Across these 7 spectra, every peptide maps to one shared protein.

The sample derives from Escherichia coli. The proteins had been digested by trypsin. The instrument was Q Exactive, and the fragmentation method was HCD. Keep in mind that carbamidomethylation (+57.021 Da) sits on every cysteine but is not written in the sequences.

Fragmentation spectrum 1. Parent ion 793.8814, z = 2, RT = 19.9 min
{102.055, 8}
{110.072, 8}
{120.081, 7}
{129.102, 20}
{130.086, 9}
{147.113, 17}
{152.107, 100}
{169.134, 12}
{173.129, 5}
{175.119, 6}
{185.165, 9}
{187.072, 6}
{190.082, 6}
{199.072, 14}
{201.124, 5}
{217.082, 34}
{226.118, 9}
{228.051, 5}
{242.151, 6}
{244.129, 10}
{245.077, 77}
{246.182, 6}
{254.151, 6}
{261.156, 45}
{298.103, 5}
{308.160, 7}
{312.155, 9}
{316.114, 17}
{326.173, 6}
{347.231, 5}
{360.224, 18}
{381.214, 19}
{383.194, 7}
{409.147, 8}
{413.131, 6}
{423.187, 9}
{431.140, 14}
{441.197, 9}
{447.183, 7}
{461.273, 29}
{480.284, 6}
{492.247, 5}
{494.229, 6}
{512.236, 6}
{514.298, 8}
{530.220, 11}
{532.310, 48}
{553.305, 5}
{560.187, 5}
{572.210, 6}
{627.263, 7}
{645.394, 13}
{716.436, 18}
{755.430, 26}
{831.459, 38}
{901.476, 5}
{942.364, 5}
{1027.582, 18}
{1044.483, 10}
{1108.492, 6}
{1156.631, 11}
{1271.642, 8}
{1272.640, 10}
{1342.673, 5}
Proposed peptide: DEADEK(cr)DAIATVNK
Match probability: 0.99
Other contenders: nothing close
Interpreted peaks: 147.113 [y1], 261.156 [y2], 360.224 [y3], 461.273 [y4], 532.310 [y5], 645.394 [y6], 716.436 [y7], 831.459 [y8], 1027.582 [y9], 514.298 [y9++], 1156.631 [y10], 1271.642 [y11], 1342.673 [y12], 245.077 [b2], 316.114 [b3], 431.140 [b4], 560.187 [b5], 942.364 [b8], 129.102 [y1-H2O], 130.086 [y1-NH3], 244.129 [y2-NH3], 298.103 [b3-H2O], 413.131 [b4-H2O], 1108.492 [b10-H2O], 217.082 [a2], 173.129 [internal-TV-CO], 187.072 [internal-AD], 201.124 [internal-TV], 308.160 [internal-EK(cr)-H2O], 312.155 [internal-K(cr)D], 326.173 [internal-EK(cr)], 383.194 [internal-K(cr)DA], 423.187 [internal-DEK(cr)-H2O], 441.197 [internal-DEK(cr)], 512.236 [internal-ADEK(cr)], 102.055 [immonium E], 1272.640 [y11 isotope]

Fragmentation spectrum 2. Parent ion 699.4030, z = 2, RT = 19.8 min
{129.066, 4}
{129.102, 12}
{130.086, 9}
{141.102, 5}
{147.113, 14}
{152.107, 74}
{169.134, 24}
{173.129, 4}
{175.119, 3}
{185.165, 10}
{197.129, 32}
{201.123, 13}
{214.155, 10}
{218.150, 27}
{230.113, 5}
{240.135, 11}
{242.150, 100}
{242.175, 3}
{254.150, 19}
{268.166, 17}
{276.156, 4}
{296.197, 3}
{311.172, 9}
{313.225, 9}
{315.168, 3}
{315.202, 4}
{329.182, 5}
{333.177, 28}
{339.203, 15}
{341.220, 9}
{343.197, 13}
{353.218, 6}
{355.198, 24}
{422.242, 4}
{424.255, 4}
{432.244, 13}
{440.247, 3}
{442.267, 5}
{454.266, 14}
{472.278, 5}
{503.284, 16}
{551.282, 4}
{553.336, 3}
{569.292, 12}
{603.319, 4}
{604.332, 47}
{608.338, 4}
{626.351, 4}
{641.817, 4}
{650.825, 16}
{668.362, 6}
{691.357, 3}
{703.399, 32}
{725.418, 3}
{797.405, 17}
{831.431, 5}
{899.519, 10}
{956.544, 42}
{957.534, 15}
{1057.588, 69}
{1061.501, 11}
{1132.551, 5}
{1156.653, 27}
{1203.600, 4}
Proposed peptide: GAIVTGK(cr)VTAVDAK
Match probability: 0.99
Other contenders: nothing close
Interpreted peaks: 147.113 [y1], 218.150 [y2], 333.177 [y3], 432.244 [y4], 503.284 [y5], 604.332 [y6], 703.399 [y7], 899.519 [y8], 956.544 [y9], 1057.588 [y10], 1156.653 [y11], 129.066 [b2], 242.150 [b3], 341.220 [b4], 442.267 [b5], 626.351 [b13++], 129.102 [y1-H2O], 130.086 [y1-NH3], 201.123 [y2-NH3], 315.168 [y3-H2O], 343.197 [y7-H2O++], 424.255 [b5-H2O], 339.203 [b7-H2O++], 214.155 [a3], 313.225 [a4], 254.150 [internal-GK(cr)], 296.197 [internal-K(cr)V], 353.218 [internal-GK(cr)V], 355.198 [internal-TGK(cr)], 454.266 [internal-VTGK(cr)]

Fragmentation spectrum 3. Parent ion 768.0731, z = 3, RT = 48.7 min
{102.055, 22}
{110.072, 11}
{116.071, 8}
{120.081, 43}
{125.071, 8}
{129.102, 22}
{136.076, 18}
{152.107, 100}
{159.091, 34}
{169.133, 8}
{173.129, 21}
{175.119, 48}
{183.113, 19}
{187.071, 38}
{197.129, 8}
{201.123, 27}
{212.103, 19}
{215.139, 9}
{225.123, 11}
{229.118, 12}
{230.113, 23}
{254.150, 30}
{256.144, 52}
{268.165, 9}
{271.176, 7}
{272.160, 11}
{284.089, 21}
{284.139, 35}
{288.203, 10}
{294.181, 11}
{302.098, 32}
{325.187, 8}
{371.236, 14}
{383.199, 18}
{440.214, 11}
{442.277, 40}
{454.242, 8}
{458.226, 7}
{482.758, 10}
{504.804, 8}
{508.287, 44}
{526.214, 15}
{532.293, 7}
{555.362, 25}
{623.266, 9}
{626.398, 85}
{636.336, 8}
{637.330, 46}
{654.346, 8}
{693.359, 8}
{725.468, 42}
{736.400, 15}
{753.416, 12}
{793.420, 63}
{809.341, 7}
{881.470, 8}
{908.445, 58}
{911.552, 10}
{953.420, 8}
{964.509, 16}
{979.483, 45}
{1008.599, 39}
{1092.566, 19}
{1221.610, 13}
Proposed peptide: VTAVDAK(cr)GATVELADGVEGYLR
Match probability: 0.99
Other contenders: nothing close
Interpreted peaks: 175.119 [y1], 288.203 [y2], 508.287 [y4], 637.330 [y5], 736.400 [y6], 793.420 [y7], 908.445 [y8], 979.483 [y9], 1092.566 [y10], 1221.610 [y11], 201.123 [b2], 272.160 [b3], 753.416 [b7], 881.470 [b9], 271.176 [y2-NH3], 183.113 [b2-H2O], 254.150 [b3-H2O], 964.509 [b10-H2O], 482.758 [b10-H2O++], 532.293 [b11-H2O++], 173.129 [a2], 212.103 [internal-GAT-H2O], 230.113 [internal-GAT], 325.187 [internal-AK(cr)G], 440.214 [internal-DAK(cr)G], 102.055 [immonium E], 136.076 [immonium Y]

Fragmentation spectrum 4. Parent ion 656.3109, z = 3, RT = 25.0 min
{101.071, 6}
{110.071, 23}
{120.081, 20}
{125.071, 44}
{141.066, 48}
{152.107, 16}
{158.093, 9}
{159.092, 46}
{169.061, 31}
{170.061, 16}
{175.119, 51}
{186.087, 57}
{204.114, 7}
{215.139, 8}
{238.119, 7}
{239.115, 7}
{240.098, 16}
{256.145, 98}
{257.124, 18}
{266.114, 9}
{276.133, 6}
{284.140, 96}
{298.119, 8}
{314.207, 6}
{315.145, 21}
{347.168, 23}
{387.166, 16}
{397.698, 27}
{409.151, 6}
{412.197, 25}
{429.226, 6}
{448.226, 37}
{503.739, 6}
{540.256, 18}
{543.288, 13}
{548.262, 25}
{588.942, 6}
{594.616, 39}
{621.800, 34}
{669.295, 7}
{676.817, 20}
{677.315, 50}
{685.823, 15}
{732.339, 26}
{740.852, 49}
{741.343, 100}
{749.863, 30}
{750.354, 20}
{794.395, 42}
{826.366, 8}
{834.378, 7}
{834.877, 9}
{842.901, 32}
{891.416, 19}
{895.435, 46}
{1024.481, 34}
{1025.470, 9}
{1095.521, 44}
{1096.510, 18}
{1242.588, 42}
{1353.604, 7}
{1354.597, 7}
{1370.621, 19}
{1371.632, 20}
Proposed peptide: ANPWQQFAETHNK(cr)GDR
Match probability: 0.99
Other contenders: nothing close
Interpreted peaks: 175.119 [y1], 347.168 [y3], 543.288 [y4], 794.395 [y6], 397.698 [y6++], 895.435 [y7], 448.226 [y7++], 1024.481 [y8], 1095.521 [y9], 548.262 [y9++], 1242.588 [y10], 621.800 [y10++], 1370.621 [y11], 685.823 [y11++], 749.863 [y12++], 842.901 [y13++], 891.416 [y14++], 594.616 [y14+++], 186.087 [b2], 503.739 [y8-H2O++], 1353.604 [y11-NH3], 676.817 [y11-H2O++], 677.315 [y11-NH3++], 740.852 [y12-H2O++], 741.343 [y12-NH3++], 834.378 [y13-NH3++], 169.061 [b2-NH3], 266.114 [b3-NH3], 158.093 [a2], 239.115 [internal-TH], 256.145 [internal-PW-CO], 257.124 [internal-QQ], 276.133 [internal-QF], 284.140 [internal-PW], 315.145 [internal-WQ], 412.197 [internal-PWQ], 540.256 [internal-PWQQ], 101.071 [immonium Q], 110.071 [immonium H], 120.081 [immonium F], 159.092 [immonium W], 834.877 [y13-NH3++ isotope], 1354.597 [y11-NH3 isotope], 1371.632 [y11 isotope]

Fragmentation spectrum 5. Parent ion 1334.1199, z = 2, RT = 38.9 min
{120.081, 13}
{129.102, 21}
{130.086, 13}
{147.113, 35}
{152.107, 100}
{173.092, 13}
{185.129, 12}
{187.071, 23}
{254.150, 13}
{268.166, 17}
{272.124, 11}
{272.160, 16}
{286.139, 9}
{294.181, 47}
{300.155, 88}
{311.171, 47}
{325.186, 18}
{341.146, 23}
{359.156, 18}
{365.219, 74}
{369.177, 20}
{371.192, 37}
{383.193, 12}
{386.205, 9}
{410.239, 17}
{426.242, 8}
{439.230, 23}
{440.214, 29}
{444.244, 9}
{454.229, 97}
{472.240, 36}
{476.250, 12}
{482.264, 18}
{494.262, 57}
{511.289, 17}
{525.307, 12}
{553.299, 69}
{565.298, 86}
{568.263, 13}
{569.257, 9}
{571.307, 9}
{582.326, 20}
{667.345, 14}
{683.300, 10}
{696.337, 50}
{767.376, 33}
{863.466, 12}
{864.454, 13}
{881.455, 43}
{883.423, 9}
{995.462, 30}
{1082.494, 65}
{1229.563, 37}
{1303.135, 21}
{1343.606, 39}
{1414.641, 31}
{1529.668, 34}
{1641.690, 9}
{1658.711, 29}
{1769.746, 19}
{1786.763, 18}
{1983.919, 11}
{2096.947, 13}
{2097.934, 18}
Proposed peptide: DAIATVNK(cr)QEDANFSNNAMAEAFK
Match probability: 0.99
Other contenders: nothing close
Interpreted peaks: 147.113 [y1], 294.181 [y2], 365.219 [y3], 494.262 [y4], 565.298 [y5], 696.337 [y6], 767.376 [y7], 995.462 [y9], 1082.494 [y10], 1229.563 [y11], 1343.606 [y12], 1414.641 [y13], 1529.668 [y14], 1658.711 [y15], 1786.763 [y16], 2096.947 [y18], 187.071 [b2], 300.155 [b3], 371.192 [b4], 472.240 [b5], 571.307 [b6], 129.102 [y1-H2O], 130.086 [y1-NH3], 476.250 [y4-H2O], 1641.690 [y15-NH3], 1769.746 [y16-NH3], 454.229 [b5-H2O], 553.299 [b6-H2O], 667.345 [b7-H2O], 863.466 [b8-H2O], 864.454 [b8-NH3], 272.160 [a3], 444.244 [a5], 173.092 [internal-AT], 185.129 [internal-AI], 272.124 [internal-AEA], 311.171 [internal-NK(cr)], 325.186 [internal-K(cr)Q], 386.205 [internal-ATVN], 410.239 [internal-VNK(cr)], 439.230 [internal-NK(cr)Q], 511.289 [internal-TVNK(cr)], 569.257 [internal-K(cr)QED], 120.081 [immonium F], 2097.934 [y18 isotope]

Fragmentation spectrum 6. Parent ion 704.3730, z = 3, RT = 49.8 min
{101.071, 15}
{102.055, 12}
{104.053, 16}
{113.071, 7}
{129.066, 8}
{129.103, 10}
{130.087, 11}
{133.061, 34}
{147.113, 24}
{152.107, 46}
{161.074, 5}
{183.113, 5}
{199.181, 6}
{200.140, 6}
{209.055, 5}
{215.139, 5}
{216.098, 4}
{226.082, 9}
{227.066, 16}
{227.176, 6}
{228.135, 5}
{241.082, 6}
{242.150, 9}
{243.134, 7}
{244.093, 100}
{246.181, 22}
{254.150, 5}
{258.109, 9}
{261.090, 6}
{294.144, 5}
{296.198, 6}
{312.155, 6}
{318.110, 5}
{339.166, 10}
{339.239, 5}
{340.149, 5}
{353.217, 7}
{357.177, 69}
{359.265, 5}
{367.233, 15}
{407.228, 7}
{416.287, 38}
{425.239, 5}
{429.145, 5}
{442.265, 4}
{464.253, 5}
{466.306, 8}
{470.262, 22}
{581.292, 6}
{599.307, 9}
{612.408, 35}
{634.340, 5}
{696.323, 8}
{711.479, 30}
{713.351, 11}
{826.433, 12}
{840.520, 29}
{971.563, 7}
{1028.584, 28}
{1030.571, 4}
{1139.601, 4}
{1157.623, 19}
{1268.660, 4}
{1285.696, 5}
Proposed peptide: DQLLENLQEGMEVK(cr)GIVK
Match probability: 0.99
Other contenders: nothing close
Interpreted peaks: 147.113 [y1], 246.181 [y2], 359.265 [y3], 416.287 [y4], 612.408 [y5], 711.479 [y6], 840.520 [y7], 971.563 [y8], 1028.584 [y9], 1157.623 [y10], 244.093 [b2], 357.177 [b3], 470.262 [b4], 599.307 [b5], 713.351 [b6], 826.433 [b7], 129.103 [y1-H2O], 130.087 [y1-NH3], 1268.660 [y11-NH3], 634.340 [y11-H2O++], 226.082 [b2-H2O], 227.066 [b2-NH3], 339.166 [b3-H2O], 340.149 [b3-NH3], 581.292 [b5-H2O], 696.323 [b6-NH3], 216.098 [a2], 442.265 [a4], 199.181 [internal-LL-CO], 200.140 [internal-NL-CO], 215.139 [internal-LE-CO], 227.176 [internal-LL], 228.135 [internal-NL], 242.150 [internal-QL], 243.134 [internal-LE], 254.150 [internal-K(cr)G], 258.109 [internal-QE], 261.090 [internal-ME], 296.198 [internal-VK(cr)], 318.110 [internal-EGM], 353.217 [internal-VK(cr)G], 367.233 [internal-K(cr)GI], 407.228 [internal-EVK(cr)-H2O], 425.239 [internal-EVK(cr)], 466.306 [internal-VK(cr)GI], 101.071 [immonium Q], 102.055 [immonium E], 104.053 [immonium M]

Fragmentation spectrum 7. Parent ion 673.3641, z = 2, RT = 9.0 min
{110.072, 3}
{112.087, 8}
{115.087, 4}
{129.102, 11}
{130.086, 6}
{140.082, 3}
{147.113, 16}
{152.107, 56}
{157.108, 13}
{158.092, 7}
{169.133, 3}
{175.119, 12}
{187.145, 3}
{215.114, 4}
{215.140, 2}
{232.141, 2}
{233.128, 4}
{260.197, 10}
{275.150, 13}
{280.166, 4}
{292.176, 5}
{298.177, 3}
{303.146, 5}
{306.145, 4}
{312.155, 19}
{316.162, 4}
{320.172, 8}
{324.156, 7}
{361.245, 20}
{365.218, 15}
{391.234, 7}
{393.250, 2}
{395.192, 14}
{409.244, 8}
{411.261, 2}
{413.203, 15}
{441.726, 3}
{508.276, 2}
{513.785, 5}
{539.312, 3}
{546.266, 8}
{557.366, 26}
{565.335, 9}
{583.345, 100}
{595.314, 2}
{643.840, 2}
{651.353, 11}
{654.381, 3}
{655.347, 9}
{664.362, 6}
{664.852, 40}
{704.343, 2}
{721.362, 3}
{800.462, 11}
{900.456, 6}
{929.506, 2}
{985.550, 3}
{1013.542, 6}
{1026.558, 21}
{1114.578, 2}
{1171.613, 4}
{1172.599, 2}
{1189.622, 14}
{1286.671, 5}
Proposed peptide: RYPEGTK(cr)LTGR
Match probability: 0.99
Other contenders: nothing close
Interpreted peaks: 175.119 [y1], 232.141 [y2], 800.462 [y7], 929.506 [y8], 1026.558 [y9], 513.785 [y9++], 1189.622 [y10], 595.314 [y10++], 320.172 [b2], 546.266 [b4], 704.343 [b6], 900.456 [b7], 1013.542 [b8], 1171.613 [b10], 157.108 [y1-H2O], 158.092 [y1-NH3], 215.114 [y2-NH3], 316.162 [y3-NH3], 1172.599 [y10-NH3], 303.146 [b2-NH3], 441.726 [b7-H2O++], 292.176 [a2], 985.550 [a8], 664.362 [parent-H2O++], 664.852 [parent-NH3++], 393.250 [internal-TK(cr)L-H2O], 411.261 [internal-TK(cr)L], 112.087 [immonium R-NH3]

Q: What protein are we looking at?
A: Small ribosomal subunit protein bS1 (rpsA, P0AG69).

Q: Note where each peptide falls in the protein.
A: DQLLENLQEGMEVKGIVK (183-200), RYPEGTKLTGR (273-283), ANPWQQFAETHNKGDR (351-366), GAIVTGKVTAVDAK (451-464), VTAVDAKGATVELADGVEGYLR (458-479), DEADEKDAIATVNK (523-536), DAIATVNKQEDANFSNNAMAEAFK (529-552).

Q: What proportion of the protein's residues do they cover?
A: They account for 104 of the protein's 557 residues (19%).